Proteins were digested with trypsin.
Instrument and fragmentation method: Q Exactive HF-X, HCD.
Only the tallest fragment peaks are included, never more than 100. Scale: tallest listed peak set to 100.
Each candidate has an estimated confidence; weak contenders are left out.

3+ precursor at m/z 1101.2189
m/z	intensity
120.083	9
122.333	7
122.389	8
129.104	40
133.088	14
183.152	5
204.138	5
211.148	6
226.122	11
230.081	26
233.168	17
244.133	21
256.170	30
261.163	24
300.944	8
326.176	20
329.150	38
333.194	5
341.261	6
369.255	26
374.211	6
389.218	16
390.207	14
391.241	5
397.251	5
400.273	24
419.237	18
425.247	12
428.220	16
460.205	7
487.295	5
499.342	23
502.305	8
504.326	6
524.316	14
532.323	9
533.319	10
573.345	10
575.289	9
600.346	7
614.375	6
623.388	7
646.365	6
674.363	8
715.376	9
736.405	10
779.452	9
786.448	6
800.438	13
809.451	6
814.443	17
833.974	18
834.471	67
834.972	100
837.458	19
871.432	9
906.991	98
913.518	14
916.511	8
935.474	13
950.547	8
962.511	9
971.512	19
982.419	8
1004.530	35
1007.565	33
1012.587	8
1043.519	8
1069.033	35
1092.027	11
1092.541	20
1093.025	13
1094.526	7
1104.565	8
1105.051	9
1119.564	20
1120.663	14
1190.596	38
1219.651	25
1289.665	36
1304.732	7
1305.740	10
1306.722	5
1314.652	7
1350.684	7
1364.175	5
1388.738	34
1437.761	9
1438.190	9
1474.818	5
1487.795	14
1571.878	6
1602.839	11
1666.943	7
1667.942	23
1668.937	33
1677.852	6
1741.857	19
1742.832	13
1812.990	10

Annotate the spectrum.
y3 +NQK at 389.218 | y4 +L at 502.305 | y5 +A at 573.345 | y6 +Y at 736.405 | y7 +T at 837.458 | y7^2+ at 419.237 | y8 +I at 950.547 | y9 +G at 1007.565 | y10 +L at 1120.663 | y13 +DAM at 1437.761 | y20^2+ at 1104.565 | y23^2+ +EQY at 1314.652 | y24^2+ +V at 1364.175 | b2 +DN at 230.081 | b3 +V at 329.150 | b4 +V at 428.220 | b5 +F at 575.289 | b6 +V at 674.363 | b9 +EQY at 1094.526 | y1-H2O at 129.104 | y12-H2O at 1304.732 | a6 at 646.365 | Imm-F at 120.083 | y12-H2O iso1 at 1305.740

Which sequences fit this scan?
DNVVFVEQYPAEKDETDAMLGITYALNQK [secure]
Probably co-isolated: FLEPIDVVVADGFGEDVPRK, charge 2, m/z 1101.59; its peaks: b2 at 261.163 | b3 at 390.207 | y3 at 400.273 | y4 at 499.342 | b5 at 600.346 | y5 at 614.375 | b6 at 715.376 | y7 at 800.438 | b7 at 814.443 | b8 at 913.518 | y9 at 1004.530 | b9 at 1012.587 | y10 at 1119.564 | y11 at 1190.596 | y12 at 1289.665 | y13 at 1388.738 | y15 at 1602.839